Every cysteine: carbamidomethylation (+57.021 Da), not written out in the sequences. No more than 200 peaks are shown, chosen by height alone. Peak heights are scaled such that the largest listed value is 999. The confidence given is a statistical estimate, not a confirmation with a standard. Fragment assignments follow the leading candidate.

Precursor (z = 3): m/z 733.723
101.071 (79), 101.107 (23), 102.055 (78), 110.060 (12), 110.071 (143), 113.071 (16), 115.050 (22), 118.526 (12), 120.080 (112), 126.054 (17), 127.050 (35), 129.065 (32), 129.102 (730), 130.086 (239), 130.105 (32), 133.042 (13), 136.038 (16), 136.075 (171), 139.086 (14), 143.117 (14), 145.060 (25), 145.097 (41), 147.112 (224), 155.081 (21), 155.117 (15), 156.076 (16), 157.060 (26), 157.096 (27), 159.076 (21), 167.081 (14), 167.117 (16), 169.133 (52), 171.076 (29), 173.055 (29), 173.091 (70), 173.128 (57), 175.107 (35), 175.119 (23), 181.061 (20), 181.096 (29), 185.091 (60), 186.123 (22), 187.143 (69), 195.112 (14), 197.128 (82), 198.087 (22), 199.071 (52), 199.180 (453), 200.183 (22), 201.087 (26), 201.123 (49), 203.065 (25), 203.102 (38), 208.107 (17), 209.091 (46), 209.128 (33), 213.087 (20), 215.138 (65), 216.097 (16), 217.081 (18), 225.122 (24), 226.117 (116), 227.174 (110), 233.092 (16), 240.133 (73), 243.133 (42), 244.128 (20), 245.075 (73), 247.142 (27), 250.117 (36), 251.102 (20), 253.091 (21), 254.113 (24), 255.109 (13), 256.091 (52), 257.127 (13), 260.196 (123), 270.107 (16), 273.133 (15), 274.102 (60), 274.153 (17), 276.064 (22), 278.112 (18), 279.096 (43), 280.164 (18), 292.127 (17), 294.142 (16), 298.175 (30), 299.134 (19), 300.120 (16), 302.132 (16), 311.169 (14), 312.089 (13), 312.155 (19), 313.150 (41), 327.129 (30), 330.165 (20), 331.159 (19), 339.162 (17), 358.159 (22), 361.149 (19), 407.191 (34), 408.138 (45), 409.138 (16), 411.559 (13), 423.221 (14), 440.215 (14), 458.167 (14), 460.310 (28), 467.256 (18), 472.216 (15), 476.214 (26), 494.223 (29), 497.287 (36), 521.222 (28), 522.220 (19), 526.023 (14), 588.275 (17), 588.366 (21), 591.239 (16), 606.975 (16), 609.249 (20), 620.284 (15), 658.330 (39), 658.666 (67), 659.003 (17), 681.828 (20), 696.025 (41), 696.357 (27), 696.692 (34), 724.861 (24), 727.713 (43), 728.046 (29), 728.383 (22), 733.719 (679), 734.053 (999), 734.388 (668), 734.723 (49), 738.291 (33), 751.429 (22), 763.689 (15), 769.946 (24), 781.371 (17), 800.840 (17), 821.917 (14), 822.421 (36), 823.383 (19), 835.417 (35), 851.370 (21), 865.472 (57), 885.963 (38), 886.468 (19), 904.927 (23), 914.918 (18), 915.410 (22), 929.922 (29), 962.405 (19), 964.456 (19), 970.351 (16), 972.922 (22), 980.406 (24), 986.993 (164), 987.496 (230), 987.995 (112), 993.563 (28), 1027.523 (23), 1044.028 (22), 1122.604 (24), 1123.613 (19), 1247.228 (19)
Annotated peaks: y1 +K = 147.112 | y2 +I = 260.196 | y3++ +L = 187.143 | y4 +S = 460.310 | y5 +Q = 588.366 | y6 +Y = 751.429 | y7 +N = 865.472 | y8 +K = 993.563 | y8++ = 497.287 | y9 +E = 1122.604 | y13++ = 821.917 | y14++ +K = 885.963 | y16++ +SD = 986.993 | y16+++ = 658.330 | y17+++ +I = 696.025 | b2 +LI = 227.174 | b7 = 835.417 | b8 +E = 964.456 | b12++ = 724.861 | y1-H2O = 129.102 | y1-NH3 = 130.086 | b15-H2O++ = 904.927 | a2 = 199.180 | prec-H2O+++ = 727.713 | prec+++ = 733.719 | int SDK-H2O = 313.150 | int SDK = 331.159 | int DEL = 358.159 | int DKY = 407.191 | int YDE = 408.138 | int SDKY = 494.223 | int YDEL = 521.222 | int DKYD = 522.220 | Q immonium = 101.071 | K immonium = 101.107 | E immonium = 102.055 | Y immonium = 136.075 | y1-H2O isotope = 130.105 | a2 isotope = 200.183 | int YDE isotope = 409.138 | y16+++ isotope = 658.666 | y16+++ 2nd isotope = 659.003 | y17+++ isotope = 696.357 | y17+++ 2nd isotope = 696.692 | prec-H2O+++ isotope = 728.046 | prec-H2O+++ 2nd isotope = 728.383 | prec+++ isotope = 734.053 | prec+++ 2nd isotope = 734.388 | prec+++ 3rd isotope = 734.723 | y14++ isotope = 886.468 | y16++ isotope = 987.496 | y16++ 2nd isotope = 987.995 | y9 isotope = 1123.613
Leading candidate: LISDKYDELEKNYQSLIK
Probability correct: 0.99
Modified residues: none
Chemical formula: C99H159N23O33
Monoisotopic mass: 2198.1471 Da
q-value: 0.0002
Precursor neutral mass: 2198.147 Da

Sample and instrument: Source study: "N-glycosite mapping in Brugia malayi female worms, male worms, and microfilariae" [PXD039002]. Organism: Brugia malayi. Conditions of this sample: material: whole worms; time: adult male; treatment: PNGase F deglycosylation in 18O water; extract: total tryptic peptides (no enrichment). Cleaved with trypsin. The instrument was Q Exactive.